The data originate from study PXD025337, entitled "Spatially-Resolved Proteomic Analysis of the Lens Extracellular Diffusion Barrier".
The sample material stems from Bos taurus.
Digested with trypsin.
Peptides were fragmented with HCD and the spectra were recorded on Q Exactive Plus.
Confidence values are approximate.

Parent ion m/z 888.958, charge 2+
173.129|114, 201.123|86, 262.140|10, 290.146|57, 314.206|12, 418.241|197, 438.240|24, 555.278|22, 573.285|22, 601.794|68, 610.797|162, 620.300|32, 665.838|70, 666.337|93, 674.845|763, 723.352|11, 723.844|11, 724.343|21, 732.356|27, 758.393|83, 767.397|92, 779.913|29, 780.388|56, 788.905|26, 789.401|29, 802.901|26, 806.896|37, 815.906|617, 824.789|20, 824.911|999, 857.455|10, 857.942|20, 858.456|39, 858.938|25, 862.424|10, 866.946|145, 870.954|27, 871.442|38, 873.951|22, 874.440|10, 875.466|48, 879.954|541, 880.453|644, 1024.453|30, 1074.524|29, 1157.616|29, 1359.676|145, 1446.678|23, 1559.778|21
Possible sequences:
1. TVLDSGISEVRSDRDK [firm, 99%]
Modified residues: none | Intensity explained: 67% | Order not shown by the fragments: T1-V2, S5-G6, I7-E9, V10-R11, S12-D13
What each peak is:
262.140: y(2)+
418.241: y(3)+
620.300: y(5)+
875.466: y(7)+
674.845: y(12)++
732.356: y(13)++
788.905: y(14)++
201.123: b(2)+
314.206: b(3)+
573.285: b(6)+
1157.616: b(11)+
1359.676: b(13)+
758.393: b(14)++
815.906: b(15)++
857.455: y(7)-H2O+
1074.524: y(9)-NH3+
665.838: y(12)-H2O++
666.337: y(12)-NH3++
1446.678: y(13)-NH3+
723.352: y(13)-H2O++
723.844: y(13)-NH3++
1559.778: y(14)-NH3+
780.388: y(14)-NH3++
555.278: b(6)-H2O+
806.896: b(15)-H2O++
173.129: a(2)+
879.954: p-H2O++
880.453: p-NH3++
789.401: y(14)++ 13C